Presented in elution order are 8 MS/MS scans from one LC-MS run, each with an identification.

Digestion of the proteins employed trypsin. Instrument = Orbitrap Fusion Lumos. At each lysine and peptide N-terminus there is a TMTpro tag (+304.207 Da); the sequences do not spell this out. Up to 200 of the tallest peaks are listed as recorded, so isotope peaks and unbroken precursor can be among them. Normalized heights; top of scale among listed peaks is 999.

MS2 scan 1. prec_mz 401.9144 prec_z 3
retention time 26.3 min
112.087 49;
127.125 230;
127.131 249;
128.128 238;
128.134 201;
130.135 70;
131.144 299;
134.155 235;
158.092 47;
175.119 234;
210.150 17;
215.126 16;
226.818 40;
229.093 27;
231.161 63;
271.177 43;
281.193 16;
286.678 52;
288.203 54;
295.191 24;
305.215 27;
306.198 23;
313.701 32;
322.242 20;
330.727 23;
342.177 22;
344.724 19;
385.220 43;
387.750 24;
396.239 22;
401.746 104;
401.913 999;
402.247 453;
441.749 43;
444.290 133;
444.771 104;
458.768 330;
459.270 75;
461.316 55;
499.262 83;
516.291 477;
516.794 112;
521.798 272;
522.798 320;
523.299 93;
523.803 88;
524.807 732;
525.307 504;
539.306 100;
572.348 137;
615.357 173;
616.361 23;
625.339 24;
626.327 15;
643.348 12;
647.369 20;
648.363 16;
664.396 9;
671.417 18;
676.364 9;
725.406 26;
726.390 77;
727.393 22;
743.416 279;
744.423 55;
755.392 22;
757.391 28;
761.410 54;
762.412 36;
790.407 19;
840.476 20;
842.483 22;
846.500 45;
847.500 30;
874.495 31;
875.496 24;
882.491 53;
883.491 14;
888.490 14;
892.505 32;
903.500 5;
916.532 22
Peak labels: y1 at 175.119, y2 at 288.203, y4 at 516.291, y5 at 615.357, y6 at 743.416, b1 at 461.316, b1++ at 231.161, b2++ at 295.191, b3++ at 344.724, b5 at 916.532, b5++ at 458.768, y1-NH3 at 158.092, y2-NH3 at 271.177, y3-NH3 at 385.220, y4-NH3 at 499.262, y6-NH3 at 726.390, b2-NH3 at 572.348, b2-NH3++ at 286.678, b3-NH3 at 671.417, precursor-NH3+++ at 396.239, precursor+++ at 401.913, internal NN at 229.093, internal QVN at 342.177, imm R-NH3 at 112.087, whole tag at 305.215, tag reporter at 127.125, tag reporter at 127.131, tag reporter at 128.128, tag reporter at 128.134, tag reporter at 130.135, tag reporter at 131.144, tag reporter at 134.155, precursor+++ isotope at 402.247, b5++ isotope at 459.270, y5 isotope at 616.361, y6-NH3 isotope at 727.393, y6 isotope at 744.423
Rank 1: RQVNNLR [good, 95%]
Modified residues: only the fixed ones
Order not fixed by the main ion series: none

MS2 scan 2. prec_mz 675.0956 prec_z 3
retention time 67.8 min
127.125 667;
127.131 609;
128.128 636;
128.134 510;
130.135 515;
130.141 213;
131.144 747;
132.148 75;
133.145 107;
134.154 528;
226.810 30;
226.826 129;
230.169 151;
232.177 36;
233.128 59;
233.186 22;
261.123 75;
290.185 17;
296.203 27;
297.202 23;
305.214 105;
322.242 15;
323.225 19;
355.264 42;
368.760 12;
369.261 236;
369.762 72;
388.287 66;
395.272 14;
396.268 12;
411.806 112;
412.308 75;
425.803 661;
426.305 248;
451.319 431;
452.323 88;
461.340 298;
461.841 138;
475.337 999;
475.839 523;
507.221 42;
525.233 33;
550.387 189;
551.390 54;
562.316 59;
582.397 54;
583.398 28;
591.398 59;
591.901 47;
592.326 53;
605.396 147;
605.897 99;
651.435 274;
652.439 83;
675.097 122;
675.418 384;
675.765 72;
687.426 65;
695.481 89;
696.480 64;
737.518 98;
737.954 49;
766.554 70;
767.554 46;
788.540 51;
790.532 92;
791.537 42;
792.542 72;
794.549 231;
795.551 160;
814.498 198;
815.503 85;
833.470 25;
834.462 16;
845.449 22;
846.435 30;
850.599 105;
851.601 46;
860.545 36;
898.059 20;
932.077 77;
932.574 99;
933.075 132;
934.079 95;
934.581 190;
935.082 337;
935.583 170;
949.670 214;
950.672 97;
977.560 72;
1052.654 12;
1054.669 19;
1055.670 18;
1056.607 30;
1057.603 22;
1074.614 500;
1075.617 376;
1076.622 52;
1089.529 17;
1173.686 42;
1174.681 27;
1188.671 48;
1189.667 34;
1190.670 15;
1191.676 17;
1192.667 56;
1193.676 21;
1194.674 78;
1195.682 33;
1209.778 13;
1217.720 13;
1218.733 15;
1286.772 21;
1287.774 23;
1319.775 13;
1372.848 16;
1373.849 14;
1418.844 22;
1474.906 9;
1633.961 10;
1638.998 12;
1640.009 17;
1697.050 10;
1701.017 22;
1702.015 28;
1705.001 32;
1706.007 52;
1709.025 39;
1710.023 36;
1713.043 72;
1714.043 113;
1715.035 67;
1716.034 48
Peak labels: y1 at 451.319, y2 at 550.387, y3 at 651.435, y4 at 814.498, y5 at 977.560, y6 at 1074.614, y7 at 1173.686, y8 at 1286.772, b1 at 737.518, b1++ at 369.261, b2 at 850.599, b2++ at 425.803, b3 at 949.670, b3++ at 475.337, b5 at 1209.778, b5++ at 605.396, b6 at 1372.848, y6-H2O at 1056.607, precursor+++ at 675.097, internal PY-CO at 233.128, internal PY at 261.123, internal PYYT at 525.233, whole tag at 305.214, tag reporter at 127.125, tag reporter at 127.131, tag reporter at 128.128, tag reporter at 128.134, tag reporter at 130.135, tag reporter at 130.141, tag reporter at 131.144, tag reporter at 132.148, tag reporter at 133.145, tag reporter at 134.154, b1++ isotope at 369.762, b2++ isotope at 426.305, y1 isotope at 452.323, b3++ isotope at 475.839, y2 isotope at 551.390, b5++ isotope at 605.897, y3 isotope at 652.439, y4 isotope at 815.503, b2 isotope at 851.601, b3 isotope at 950.672, y6-H2O isotope at 1057.603, y6 isotope at 1075.617, y6 2nd isotope at 1076.622, y7 isotope at 1174.681, y8 isotope at 1287.774, b6 isotope at 1373.849
Rank 1: KLVPYYTVK [firm, 99%]
Modified residues: only the fixed ones
Order not fixed by the main ion series: none

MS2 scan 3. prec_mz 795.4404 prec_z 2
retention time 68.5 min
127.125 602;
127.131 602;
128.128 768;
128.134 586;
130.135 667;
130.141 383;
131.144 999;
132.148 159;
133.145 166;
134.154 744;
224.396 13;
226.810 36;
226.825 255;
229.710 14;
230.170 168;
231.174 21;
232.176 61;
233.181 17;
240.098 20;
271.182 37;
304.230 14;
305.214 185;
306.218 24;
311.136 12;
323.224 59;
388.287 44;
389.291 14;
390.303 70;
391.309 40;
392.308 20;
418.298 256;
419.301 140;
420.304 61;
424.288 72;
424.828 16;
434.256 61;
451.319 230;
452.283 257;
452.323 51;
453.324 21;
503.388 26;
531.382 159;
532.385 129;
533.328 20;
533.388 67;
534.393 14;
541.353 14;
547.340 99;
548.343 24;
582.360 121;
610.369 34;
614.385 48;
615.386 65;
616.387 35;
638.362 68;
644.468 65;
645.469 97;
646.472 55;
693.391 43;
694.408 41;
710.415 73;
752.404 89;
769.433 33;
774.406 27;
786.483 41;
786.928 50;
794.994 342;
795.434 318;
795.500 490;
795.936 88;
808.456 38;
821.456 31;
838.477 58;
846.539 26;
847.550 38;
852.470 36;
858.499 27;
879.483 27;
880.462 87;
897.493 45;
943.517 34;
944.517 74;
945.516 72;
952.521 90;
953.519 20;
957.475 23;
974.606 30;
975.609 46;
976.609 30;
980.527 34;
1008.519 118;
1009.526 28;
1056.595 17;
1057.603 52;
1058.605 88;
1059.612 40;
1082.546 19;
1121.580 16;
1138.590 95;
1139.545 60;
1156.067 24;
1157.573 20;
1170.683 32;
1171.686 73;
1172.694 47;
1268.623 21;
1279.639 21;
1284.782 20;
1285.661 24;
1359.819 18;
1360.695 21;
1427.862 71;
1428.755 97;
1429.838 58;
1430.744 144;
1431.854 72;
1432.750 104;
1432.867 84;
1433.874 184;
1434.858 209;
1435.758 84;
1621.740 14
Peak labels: y1 at 451.319, y2 at 582.360, y3 at 710.415, y4 at 838.477, y5 at 952.521, y6 at 1138.590, b1 at 452.283, b2 at 638.362, b3 at 752.404, b4 at 880.462, b5 at 1008.519, y3-NH3 at 693.391, y4-NH3 at 821.456, y6-NH3 at 1121.580, a1 at 424.288, a2 at 610.369, a4 at 852.470, a5 at 980.527, precursor-NH3++ at 786.928, whole tag at 305.214, tag reporter at 127.125, tag reporter at 127.131, tag reporter at 128.128, tag reporter at 128.134, tag reporter at 130.135, tag reporter at 130.141, tag reporter at 131.144, tag reporter at 132.148, tag reporter at 133.145, tag reporter at 134.154, whole tag isotope at 306.218, y1 isotope at 452.323, y1 2nd isotope at 453.324, y5 isotope at 953.519, b5 isotope at 1009.526
Rank 1: FWNQQMK [firm, 99%]
Modified residues: only the fixed ones
Order not fixed by the main ion series: none

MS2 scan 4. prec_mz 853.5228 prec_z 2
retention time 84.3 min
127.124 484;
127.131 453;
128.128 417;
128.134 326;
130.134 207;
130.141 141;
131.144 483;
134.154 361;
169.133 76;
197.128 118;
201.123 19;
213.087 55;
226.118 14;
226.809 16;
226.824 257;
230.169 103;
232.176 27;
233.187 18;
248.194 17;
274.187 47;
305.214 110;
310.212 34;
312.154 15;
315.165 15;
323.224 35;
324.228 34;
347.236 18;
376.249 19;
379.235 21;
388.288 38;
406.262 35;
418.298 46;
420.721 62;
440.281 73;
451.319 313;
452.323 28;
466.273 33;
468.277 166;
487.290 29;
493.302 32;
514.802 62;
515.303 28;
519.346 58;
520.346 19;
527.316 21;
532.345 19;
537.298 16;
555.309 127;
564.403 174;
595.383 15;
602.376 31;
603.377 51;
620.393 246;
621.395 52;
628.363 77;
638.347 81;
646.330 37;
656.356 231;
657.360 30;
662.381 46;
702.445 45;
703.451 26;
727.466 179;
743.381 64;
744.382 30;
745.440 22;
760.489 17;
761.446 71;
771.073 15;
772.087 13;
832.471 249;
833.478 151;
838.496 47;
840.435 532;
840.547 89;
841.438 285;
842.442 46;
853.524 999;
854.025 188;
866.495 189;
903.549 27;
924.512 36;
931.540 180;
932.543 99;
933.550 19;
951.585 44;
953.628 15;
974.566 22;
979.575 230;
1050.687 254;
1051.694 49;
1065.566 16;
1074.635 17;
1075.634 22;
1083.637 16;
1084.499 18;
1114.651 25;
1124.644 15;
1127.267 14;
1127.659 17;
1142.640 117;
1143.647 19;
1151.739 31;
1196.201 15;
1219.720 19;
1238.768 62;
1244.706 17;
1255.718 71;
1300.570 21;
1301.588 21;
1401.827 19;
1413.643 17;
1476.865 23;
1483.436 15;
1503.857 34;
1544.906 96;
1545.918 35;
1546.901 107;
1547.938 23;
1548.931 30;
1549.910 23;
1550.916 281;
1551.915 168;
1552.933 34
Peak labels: y1 at 451.319, y2 at 564.403, y3 at 727.466, y4 at 840.547, y5 at 953.628, y6 at 1050.687, y7 at 1151.739, y8 at 1238.768, b1 at 468.277, b2 at 555.309, b3 at 656.356, b5 at 866.495, b6 at 979.575, b7 at 1142.640, b8 at 1255.718, b2-H2O at 537.298, b3-H2O at 638.347, a1 at 440.281, a2 at 527.316, a3 at 628.363, a5 at 838.496, a6 at 951.585, a7 at 1114.651, precursor++ at 853.524, internal PLL at 324.228, internal PLLY at 487.290, whole tag at 305.214, tag reporter at 127.124, tag reporter at 127.131, tag reporter at 128.128, tag reporter at 128.134, tag reporter at 130.134, tag reporter at 130.141, tag reporter at 131.144, tag reporter at 134.154, y1 isotope at 452.323, b3 isotope at 657.360, precursor++ isotope at 854.025, y6 isotope at 1051.694, b7 isotope at 1143.647
Rank 1: YSTPLLYLK [firm, 99%]
Modified residues: only the fixed ones
Order not fixed by the main ion series: none

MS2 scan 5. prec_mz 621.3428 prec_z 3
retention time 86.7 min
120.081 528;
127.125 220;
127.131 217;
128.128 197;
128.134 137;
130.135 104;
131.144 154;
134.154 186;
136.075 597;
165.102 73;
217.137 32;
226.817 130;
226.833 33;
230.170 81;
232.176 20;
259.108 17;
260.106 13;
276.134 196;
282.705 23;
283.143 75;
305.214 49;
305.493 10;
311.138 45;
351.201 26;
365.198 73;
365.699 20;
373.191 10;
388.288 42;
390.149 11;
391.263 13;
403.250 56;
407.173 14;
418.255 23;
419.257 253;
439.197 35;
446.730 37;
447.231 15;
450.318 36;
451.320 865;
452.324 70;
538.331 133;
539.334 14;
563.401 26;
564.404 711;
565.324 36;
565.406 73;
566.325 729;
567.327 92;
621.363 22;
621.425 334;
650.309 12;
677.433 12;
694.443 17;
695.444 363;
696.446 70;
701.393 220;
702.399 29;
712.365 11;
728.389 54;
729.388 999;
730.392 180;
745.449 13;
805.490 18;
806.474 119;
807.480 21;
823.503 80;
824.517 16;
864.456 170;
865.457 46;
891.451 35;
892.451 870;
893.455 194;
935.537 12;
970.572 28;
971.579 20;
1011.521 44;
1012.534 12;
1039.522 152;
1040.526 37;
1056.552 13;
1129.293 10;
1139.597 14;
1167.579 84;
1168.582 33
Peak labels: y1 at 451.320, y2 at 564.404, y2++ at 282.705, y3 at 695.444, y4 at 823.503, y5 at 970.572, b1 at 419.257, b2 at 566.325, b3 at 729.388, b4 at 892.451, b5 at 1039.522, b6 at 1167.579, y3-H2O at 677.433, y4-H2O at 805.490, y4-NH3 at 806.474, b3-NH3 at 712.365, a1 at 391.263, a2 at 538.331, a3 at 701.393, a4 at 864.456, a5 at 1011.521, internal QM at 260.106, internal FQ at 276.134, internal FY-CO at 283.143, internal FY at 311.138, internal QML at 373.191, internal FQM at 407.173, internal YFQ at 439.197, imm F at 120.081, imm Y at 136.075, whole tag at 305.214, tag reporter at 127.125, tag reporter at 127.131, tag reporter at 128.128, tag reporter at 128.134, tag reporter at 130.135, tag reporter at 131.144, tag reporter at 134.154, y1 isotope at 452.324, a2 isotope at 539.334, y2 isotope at 565.406, b2 isotope at 567.327, y3 isotope at 696.446, a3 isotope at 702.399, b3 isotope at 730.392, y4-NH3 isotope at 807.480, a4 isotope at 865.457, b4 isotope at 893.455, y5 isotope at 971.579, b5 isotope at 1040.526, b6 isotope at 1168.582
Rank 1: NFYYFQMLK [firm, 99%]
Modified residues: only the fixed ones
Order not fixed by the main ion series: none

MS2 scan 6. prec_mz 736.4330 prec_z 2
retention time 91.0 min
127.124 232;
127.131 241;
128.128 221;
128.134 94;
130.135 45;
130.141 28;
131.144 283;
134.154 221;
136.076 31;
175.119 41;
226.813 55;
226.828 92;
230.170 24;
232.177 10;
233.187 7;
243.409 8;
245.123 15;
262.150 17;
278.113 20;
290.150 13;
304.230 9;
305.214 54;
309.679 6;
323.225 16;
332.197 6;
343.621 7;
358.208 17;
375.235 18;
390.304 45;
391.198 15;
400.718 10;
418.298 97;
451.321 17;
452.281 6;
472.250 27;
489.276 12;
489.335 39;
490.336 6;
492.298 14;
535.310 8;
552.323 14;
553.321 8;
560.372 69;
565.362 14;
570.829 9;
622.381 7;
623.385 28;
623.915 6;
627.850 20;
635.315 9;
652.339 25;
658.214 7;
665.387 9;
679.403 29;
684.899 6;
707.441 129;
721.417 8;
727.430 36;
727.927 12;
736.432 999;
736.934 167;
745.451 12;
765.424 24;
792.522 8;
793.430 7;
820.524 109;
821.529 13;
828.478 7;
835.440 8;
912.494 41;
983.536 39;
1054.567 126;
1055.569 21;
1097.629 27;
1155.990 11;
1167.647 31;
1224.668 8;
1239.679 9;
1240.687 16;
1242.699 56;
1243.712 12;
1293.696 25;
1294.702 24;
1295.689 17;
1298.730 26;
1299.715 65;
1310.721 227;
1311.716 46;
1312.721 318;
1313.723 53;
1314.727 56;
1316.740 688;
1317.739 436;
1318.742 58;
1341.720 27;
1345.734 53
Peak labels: y1 at 175.119, y2 at 262.150, y3 at 375.235, y4 at 489.276, y5 at 652.339, y6 at 765.424, y7 at 912.494, y8 at 983.536, y9 at 1054.567, b1 at 418.298, b2 at 489.335, b3 at 560.372, b4 at 707.441, b5 at 820.524, b7 at 1097.629, y2-NH3 at 245.123, y3-NH3 at 358.208, y4-NH3 at 472.250, y5-NH3 at 635.315, a1 at 390.304, precursor-H2O++ at 727.430, precursor++ at 736.432, internal AAF at 290.150, internal AFI at 332.197, internal IYN at 391.198, imm Y at 136.076, whole tag at 305.214, tag reporter at 127.124, tag reporter at 127.131, tag reporter at 128.128, tag reporter at 128.134, tag reporter at 130.135, tag reporter at 130.141, tag reporter at 131.144, tag reporter at 134.154, b2 isotope at 490.336, precursor-H2O++ isotope at 727.927, precursor++ isotope at 736.934, b5 isotope at 821.529, y9 isotope at 1055.569
Rank 1: LAAFIYNLSR [firm, 99%]
Modified residues: only the fixed ones
Order not fixed by the main ion series: none

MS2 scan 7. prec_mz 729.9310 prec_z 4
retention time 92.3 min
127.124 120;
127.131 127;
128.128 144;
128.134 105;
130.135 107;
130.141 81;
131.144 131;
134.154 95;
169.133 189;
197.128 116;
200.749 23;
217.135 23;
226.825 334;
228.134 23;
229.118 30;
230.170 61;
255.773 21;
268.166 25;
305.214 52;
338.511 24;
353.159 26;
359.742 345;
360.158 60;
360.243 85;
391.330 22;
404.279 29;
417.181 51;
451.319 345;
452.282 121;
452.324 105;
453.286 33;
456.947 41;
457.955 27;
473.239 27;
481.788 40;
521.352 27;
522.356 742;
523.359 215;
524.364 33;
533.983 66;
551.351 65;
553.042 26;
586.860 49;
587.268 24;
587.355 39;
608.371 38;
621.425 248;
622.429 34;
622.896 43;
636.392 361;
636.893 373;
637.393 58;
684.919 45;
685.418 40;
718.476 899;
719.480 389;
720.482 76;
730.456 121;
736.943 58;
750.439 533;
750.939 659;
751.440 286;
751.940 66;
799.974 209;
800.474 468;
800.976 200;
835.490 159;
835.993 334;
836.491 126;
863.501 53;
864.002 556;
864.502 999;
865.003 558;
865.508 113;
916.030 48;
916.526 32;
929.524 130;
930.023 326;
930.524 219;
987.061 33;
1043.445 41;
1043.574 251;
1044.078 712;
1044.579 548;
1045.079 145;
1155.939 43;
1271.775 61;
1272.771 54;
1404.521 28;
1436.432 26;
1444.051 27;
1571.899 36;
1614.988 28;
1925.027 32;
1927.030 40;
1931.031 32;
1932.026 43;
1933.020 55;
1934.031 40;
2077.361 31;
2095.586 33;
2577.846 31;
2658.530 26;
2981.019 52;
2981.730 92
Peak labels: y1 at 451.319, y2 at 522.356, y3 at 621.425, y4 at 718.476, y4++ at 359.742, b1 at 452.282, b2 at 551.351, b3 at 608.371, b6++ at 481.788, b8++ at 586.860, b9 at 1271.775, b9++ at 636.392, b10++ at 684.919, b11++ at 750.439, b12++ at 799.974, b13++ at 835.490, b14++ at 864.002, b15++ at 929.524, b17++ at 1043.574, internal VP-CO at 169.133, internal VP at 197.128, internal VAG at 228.134, internal LD at 229.118, internal PVA at 268.166, internal MLD at 360.158, internal GMLD at 417.181, internal MLDL at 473.239, internal PMVAGM at 587.268, whole tag at 305.214, tag reporter at 127.124, tag reporter at 127.131, tag reporter at 128.128, tag reporter at 128.134, tag reporter at 130.135, tag reporter at 130.141, tag reporter at 131.144, tag reporter at 134.154, y4++ isotope at 360.243, y1 isotope at 452.324, b1 isotope at 453.286, y2 isotope at 523.359, y2 2nd isotope at 524.364, y3 isotope at 622.429, b9++ isotope at 636.893, b9++ 2nd isotope at 637.393, b10++ isotope at 685.418, y4 isotope at 719.480, y4 2nd isotope at 720.482, b11++ isotope at 750.939, b11++ 2nd isotope at 751.440, b11++ 3rd isotope at 751.940, b14++ isotope at 864.502, b14++ 2nd isotope at 865.003, b14++ 3rd isotope at 865.508, b9 isotope at 1272.771
Rank 1: FVGPTRPLVPMVAGMLDLPVAK [firm, 99%]
Modified residues: only the fixed ones
Order not fixed by the main ion series: P4-R6, P7-L8, L16-D17

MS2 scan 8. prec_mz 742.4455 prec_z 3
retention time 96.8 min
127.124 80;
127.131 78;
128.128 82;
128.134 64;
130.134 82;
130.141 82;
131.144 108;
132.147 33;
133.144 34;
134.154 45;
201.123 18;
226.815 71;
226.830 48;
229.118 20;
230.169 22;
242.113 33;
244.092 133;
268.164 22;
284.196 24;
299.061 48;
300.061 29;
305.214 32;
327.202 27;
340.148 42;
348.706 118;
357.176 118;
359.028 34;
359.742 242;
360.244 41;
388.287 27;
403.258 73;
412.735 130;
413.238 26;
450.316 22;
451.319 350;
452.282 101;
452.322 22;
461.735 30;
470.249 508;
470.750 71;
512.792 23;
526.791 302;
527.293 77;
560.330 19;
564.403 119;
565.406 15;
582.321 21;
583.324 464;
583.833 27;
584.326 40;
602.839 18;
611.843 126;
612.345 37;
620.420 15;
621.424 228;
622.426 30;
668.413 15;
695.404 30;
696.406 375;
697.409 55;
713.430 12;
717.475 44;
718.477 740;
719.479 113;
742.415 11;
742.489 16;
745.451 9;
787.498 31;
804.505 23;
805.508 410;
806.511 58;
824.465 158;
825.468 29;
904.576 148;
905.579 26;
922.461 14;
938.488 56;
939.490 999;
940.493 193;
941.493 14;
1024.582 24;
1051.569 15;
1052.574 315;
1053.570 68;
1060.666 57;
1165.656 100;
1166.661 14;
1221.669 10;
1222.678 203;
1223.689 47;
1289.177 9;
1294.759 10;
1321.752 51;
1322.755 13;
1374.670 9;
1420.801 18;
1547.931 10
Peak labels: y1 at 451.319, y2 at 564.403, y3 at 621.424, y4 at 718.477, y4++ at 359.742, y5 at 805.508, y5++ at 403.258, y6 at 904.576, y8 at 1060.666, b1 at 452.282, b2 at 583.324, b3 at 696.406, b4 at 824.465, b5 at 939.490, b6 at 1052.574, b7 at 1165.656, b8 at 1222.678, b9 at 1321.752, y5-H2O at 787.498, b5-NH3 at 922.461, a3 at 668.413, a6 at 1024.582, internal DL-CO at 201.123, internal DL at 229.118, internal SPG at 242.113, internal QD at 244.092, internal PGL at 268.164, internal LLG at 284.196, internal LQD at 357.176, whole tag at 305.214, tag reporter at 127.124, tag reporter at 127.131, tag reporter at 128.128, tag reporter at 128.134, tag reporter at 130.134, tag reporter at 130.141, tag reporter at 131.144, tag reporter at 132.147, tag reporter at 133.144, tag reporter at 134.154, y4++ isotope at 360.244, y1 isotope at 452.322, y2 isotope at 565.406, b2 isotope at 584.326, y3 isotope at 622.426, b3 isotope at 697.409, y4 isotope at 719.479, y5 isotope at 806.511, b4 isotope at 825.468, y6 isotope at 905.579, b5 isotope at 940.493, b5 2nd isotope at 941.493, b6 isotope at 1053.570, b7 isotope at 1166.661, b8 isotope at 1223.689, b9 isotope at 1322.755
Rank 1: FMLQDLLGVVSPGLK [firm, 99%]
Modified residues: only the fixed ones
Order not fixed by the main ion series: none